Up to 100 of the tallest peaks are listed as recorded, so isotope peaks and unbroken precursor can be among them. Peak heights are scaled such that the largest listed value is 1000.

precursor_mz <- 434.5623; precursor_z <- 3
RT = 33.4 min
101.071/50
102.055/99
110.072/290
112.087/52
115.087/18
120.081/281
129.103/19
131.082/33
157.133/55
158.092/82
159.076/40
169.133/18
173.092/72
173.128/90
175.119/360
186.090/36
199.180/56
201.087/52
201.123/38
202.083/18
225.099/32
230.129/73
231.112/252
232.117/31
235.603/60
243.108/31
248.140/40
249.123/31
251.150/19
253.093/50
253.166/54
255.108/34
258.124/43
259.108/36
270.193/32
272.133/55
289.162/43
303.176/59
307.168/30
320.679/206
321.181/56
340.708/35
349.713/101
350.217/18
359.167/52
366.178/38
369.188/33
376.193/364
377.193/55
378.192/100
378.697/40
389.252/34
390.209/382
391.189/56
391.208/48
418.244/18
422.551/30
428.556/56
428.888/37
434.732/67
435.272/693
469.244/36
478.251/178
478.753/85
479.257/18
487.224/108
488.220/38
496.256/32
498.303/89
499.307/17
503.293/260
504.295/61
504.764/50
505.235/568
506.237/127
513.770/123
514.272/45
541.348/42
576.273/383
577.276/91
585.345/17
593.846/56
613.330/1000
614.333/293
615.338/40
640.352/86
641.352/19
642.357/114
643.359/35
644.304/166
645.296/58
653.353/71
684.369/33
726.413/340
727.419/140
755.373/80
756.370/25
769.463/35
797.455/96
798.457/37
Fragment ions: 102.055 [E immonium], 112.087 [R-NH3 immonium], 158.092 [y1-NH3], 173.092 [AE-CO internal], 175.119 [y1], 201.087 [AE internal], 202.083 [SN internal], 253.166 [b2-NH3], 270.193 [b2], 272.133 [y2-NH3], 289.162 [y2], 307.168 [b5^2], 359.167 [y3-NH3], 376.193 [y3], 377.193 [y3+i], 487.224 [y4-H2O], 498.303 [b4], 499.307 [b4+i], 505.235 [y4], 506.237 [y4+i], 576.273 [y5], 577.276 [y5+i], 613.330 [b5], 614.333 [b5+i], 615.338 [b5+2i], 726.413 [b6], 727.419 [b6+i], 797.455 [b7], 798.457 [b7+i]
Best hit: IRLDDLAESNR (high)
Modifications: none
Theoretical neutral mass: 1300.6735 Da
Intensity explained: 46%
Bonds covered: 8 of 10
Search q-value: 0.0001
From protein: Aminopeptidase N (FRAAL1858, Q0RPM3)
Observed mass: 1300.665 Da
Residues whose order the peaks leave open: I1-R2, L3-D4

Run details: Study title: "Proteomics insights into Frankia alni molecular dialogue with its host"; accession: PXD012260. The sample was sourced from Frankia alni ACN14a. Sample conditions: strain: ACN14a. Proteins were cut into peptides with trypsin. The peptides were measured on Q Exactive.